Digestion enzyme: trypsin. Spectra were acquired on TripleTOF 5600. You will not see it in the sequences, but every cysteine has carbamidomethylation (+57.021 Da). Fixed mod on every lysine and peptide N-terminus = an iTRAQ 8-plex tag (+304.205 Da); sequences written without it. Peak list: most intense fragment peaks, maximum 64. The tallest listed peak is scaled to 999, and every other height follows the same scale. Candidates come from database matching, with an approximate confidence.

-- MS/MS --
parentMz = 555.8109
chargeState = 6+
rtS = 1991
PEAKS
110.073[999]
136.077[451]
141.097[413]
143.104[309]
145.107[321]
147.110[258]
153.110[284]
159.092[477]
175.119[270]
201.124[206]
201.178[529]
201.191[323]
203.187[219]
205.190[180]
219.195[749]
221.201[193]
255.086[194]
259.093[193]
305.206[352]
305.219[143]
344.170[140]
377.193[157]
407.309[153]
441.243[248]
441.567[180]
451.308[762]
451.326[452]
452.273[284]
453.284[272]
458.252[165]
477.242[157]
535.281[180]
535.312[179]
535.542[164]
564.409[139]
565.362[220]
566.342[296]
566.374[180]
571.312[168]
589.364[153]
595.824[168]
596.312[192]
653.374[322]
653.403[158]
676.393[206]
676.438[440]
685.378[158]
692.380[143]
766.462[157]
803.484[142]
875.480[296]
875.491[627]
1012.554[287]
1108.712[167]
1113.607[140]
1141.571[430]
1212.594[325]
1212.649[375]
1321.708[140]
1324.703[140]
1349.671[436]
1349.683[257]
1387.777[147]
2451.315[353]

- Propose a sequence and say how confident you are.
  1) GRLEDHEAHLENKIEALLSDK | 99%

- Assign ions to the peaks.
    110.073 imm. H
  451.326 y1
  566.342 y2
  653.374 y3
  676.393 int(ENK)
  766.462 y4
  875.491 b5
  1012.554 b6
  1141.571 b7
  1212.649 b8
  1349.683 b9
  2451.315 b16

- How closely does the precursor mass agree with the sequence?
  Theoretical m/z 555.8157; mass error -8.7 ppm.

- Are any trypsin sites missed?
  The number of missed sites is 2: after R2 and K13.